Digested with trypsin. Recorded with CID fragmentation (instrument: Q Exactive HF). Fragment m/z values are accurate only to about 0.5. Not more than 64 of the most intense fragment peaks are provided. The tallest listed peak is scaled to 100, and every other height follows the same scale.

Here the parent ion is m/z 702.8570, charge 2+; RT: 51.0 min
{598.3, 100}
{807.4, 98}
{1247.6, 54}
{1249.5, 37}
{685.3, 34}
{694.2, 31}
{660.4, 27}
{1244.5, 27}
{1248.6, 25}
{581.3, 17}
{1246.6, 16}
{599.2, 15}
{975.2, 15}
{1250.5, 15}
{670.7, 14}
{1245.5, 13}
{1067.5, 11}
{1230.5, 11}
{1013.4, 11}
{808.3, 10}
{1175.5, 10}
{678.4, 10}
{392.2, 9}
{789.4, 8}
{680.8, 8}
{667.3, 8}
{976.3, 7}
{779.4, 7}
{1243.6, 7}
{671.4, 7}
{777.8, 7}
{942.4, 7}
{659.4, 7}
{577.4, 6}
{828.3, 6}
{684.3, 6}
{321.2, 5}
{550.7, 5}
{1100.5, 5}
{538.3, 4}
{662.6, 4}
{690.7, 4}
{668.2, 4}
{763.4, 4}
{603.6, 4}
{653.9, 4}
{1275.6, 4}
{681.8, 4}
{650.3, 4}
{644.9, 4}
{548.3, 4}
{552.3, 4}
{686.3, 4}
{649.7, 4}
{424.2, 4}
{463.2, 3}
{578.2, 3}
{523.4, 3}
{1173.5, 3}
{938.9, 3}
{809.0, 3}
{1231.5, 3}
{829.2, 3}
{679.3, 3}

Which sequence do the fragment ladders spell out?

The precursor ion (m/z 702.8570, charge 2+) has a neutral mass of 1403.699 Da.

We read the y series from the C-terminus, starting from water plus a proton (19.018):
y? 598.3: +579.3 = a gap (could be F + K(+304.21), or K(+304.21) + M(+15.99), in either order)
y? 828.3: +230.0 = a gap (could be D + D, or E + T, or M + V, in either order)
y? 942.4: +114.1 = N
y? 1013.4: +71.0 = A
From the final y ion to the whole peptide (MH+): 391.3 = S with the terminal +304.21

b-ion series, N-terminus onward, starting at 1.007 (a proton):
b1 392.2: +391.2 = S with the terminal +304.21
b2 463.2: +71.0 = A
b3 577.4: +114.2 = N
b4 678.4: +101.0 = T
b5 807.4: +129.0 = E
b7 1067.5: +260.1 = a gap (could be E + M, or F + L/I, or L/I + M(+15.99), or P + Y, in either order)
b8 1230.5: +163.0 = Y
Remaining mass between the last b ion and MH+ - H2O: 156.2 = R

Partial sequence: (+304.21)-SANTE[260.1 Da]YR.

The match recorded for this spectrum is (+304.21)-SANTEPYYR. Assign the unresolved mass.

PY weighs 260.116, for the gap of 260.1.
The peptide's calculated mass is 1403.701 Da.

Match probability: 99%
Ions assigned: y4+ 598.3, y6+ 828.3, y7+ 942.4, y8+ 1013.4, b1+ 392.2, b2+ 463.2, b3+ 577.4, b4+ 678.4, b5+ 807.4, b7+ 1067.5, b8+ 1230.5, y2-NH3+ 321.2, y4-NH3+ 581.3, b4-H2O+ 660.4, b5-H2O+ 789.4, a4+ 650.3, a5+ 779.4, precursor-H2O++ 694.2, y4+ M+1 599.2, b4+ M+1 679.3, b5+ M+1 808.3, y6+ M+1 829.2, b8+ M+1 1231.5